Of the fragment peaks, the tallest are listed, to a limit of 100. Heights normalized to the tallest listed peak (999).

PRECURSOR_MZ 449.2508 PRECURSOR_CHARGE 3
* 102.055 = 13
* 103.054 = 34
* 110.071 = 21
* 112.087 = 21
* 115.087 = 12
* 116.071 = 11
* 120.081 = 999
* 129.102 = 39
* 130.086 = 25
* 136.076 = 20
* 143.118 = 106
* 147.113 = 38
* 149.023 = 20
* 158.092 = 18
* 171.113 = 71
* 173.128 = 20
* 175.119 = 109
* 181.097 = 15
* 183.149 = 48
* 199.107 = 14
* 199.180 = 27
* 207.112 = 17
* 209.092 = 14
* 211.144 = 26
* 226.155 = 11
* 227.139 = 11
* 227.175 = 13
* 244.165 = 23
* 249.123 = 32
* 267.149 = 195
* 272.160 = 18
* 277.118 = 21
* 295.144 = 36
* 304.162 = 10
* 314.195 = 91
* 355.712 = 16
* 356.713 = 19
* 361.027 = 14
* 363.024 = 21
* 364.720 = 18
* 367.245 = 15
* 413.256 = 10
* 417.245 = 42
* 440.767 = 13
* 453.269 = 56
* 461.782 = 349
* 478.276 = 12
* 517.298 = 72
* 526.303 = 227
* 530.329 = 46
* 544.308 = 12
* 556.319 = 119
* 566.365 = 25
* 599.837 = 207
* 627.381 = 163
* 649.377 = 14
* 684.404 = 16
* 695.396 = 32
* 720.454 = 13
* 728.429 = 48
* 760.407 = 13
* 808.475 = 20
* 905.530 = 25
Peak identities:
175.119 → y1+
556.319 → y5+
356.713 → y6++
413.256 → y7++
461.782 → y8++
526.303 → y9++
599.837 → y10++
295.144 → b2+
158.092 → y1-NH3+
695.396 → y6-NH3+
808.475 → y7-NH3+
905.530 → y8-NH3+
453.269 → y8-NH3++
517.298 → y9-H2O++
267.149 → a2+
183.149 → internal PI-CO
211.144 → internal PI
249.123 → internal FE-CO
277.118 → internal FE
367.245 → internal PIR
649.377 → internal PIRPAN
102.055 → imm(E)
112.087 → imm(R-NH3)
120.081 → imm(F)
Sequence: FFEPIRPANVR (secure)
Chemical formula: C63H96N18O15; Precursor error: +0.2 ppm; Intensity explained: 70%; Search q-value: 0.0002; Protein: Glorund, isoform D (glo, A0ACD4DAT6); Residues: 500-510; Species: Drosophila melanogaster; Order taken from the database: P7-V10

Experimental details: The biological source of the sample is Drosophila melanogaster. Digestion of the proteins employed trypsin. Instrument: Q Exactive (fragmentation by HCD).